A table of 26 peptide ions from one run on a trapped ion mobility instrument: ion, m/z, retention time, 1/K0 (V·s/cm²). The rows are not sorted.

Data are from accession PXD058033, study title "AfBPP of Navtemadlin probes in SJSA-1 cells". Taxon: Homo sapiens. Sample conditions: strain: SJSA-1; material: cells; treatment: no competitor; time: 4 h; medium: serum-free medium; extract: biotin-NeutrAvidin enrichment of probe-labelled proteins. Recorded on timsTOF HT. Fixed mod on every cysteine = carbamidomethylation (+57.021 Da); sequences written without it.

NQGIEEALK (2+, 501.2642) RT 7.3 min; 1/K0 = 0.892
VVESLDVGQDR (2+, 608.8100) RT 7.5 min; 1/K0 = 0.947
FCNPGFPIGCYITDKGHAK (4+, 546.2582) RT 13.0 min; 1/K0 = 0.863
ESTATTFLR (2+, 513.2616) RT 8.0 min; 1/K0 = 0.891
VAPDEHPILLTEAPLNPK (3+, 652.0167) RT 13.6 min; 1/K0 = 0.965
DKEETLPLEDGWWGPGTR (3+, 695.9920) RT 16.6 min; 1/K0 = 0.897
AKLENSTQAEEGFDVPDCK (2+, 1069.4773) RT 7.8 min; 1/K0 = 1.220
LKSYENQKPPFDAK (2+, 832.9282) RT 6.1 min; 1/K0 = 1.104
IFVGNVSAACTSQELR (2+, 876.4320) RT 11.2 min; 1/K0 = 1.127
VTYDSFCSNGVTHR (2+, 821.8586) RT 7.4 min; 1/K0 = 1.125
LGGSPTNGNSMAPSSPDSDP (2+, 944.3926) RT 7.5 min; 1/K0 = 1.131
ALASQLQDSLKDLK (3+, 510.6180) RT 13.7 min; 1/K0 = 0.880
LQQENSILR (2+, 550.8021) RT 7.2 min; 1/K0 = 0.913
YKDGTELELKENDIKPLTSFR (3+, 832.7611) RT 11.7 min; 1/K0 = 1.017
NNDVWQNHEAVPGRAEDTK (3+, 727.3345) RT 6.6 min; 1/K0 = 0.925
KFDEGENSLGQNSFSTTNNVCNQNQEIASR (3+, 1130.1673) RT 9.2 min; 1/K0 = 1.053
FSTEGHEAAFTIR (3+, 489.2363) RT 8.1 min; 1/K0 = 0.857
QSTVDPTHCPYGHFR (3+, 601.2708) RT 6.8 min; 1/K0 = 0.910
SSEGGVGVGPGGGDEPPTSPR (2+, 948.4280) RT 6.7 min; 1/K0 = 1.111
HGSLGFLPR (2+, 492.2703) RT 8.2 min; 1/K0 = 0.884
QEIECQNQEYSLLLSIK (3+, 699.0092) RT 16.9 min; 1/K0 = 0.964
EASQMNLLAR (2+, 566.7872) RT 8.3 min; 1/K0 = 0.898
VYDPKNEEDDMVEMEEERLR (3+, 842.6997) RT 11.6 min; 1/K0 = 1.051
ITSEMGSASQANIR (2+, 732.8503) RT 6.5 min; 1/K0 = 1.000
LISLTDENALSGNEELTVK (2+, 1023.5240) RT 15.2 min; 1/K0 = 1.250
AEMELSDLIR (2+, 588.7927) RT 15.3 min; 1/K0 = 0.939